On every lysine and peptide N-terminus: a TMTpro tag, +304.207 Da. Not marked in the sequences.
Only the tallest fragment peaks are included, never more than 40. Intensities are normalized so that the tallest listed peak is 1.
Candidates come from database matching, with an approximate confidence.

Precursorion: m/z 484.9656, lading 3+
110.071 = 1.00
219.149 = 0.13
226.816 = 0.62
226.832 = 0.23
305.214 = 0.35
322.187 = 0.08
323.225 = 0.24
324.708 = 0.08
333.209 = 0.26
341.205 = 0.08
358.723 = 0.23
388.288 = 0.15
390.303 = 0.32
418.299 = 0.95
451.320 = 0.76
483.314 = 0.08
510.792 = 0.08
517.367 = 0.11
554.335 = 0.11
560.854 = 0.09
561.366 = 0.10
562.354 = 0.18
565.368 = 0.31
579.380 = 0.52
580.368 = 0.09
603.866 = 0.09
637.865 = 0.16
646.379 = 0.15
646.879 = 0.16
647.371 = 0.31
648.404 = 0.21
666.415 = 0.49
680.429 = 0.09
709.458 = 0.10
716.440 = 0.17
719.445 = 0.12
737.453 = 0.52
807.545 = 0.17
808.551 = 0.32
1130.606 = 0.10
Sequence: IFTAHQK
Assignment confidence: 99%
Other contenders: none close
Calculated monoisotopic mass: 1451.8746 Da
Error: +0.3 ppm
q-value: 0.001
Taxon: Bdellovibrio bacteriovorus
Stretches of unproven order: none
Fragment matches:
110.071	H immonium
305.214	intact tag
358.723	y_3++
390.303	a_1+
418.299	b_1+
451.320	y_1+
561.366	y_2-H2O+
562.354	y_2-NH3+
565.368	b_2+
579.380	y_2+
648.404	b_3-H2O+
666.415	b_3+
709.458	a_4+
716.440	y_3+
719.445	b_4-H2O+
737.453	b_4+

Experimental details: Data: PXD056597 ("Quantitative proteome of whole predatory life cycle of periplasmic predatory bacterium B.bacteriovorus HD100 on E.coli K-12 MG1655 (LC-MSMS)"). The biological source of the sample is Bdellovibrio bacteriovorus HD100. Conditions of this sample: strain: HD100 and K-12 MG1655; material: cell pellet; genotype: wild type; medium: Ca/HEPES buffer. Digestion: trypsin. Instrument | Orbitrap Fusion Lumos.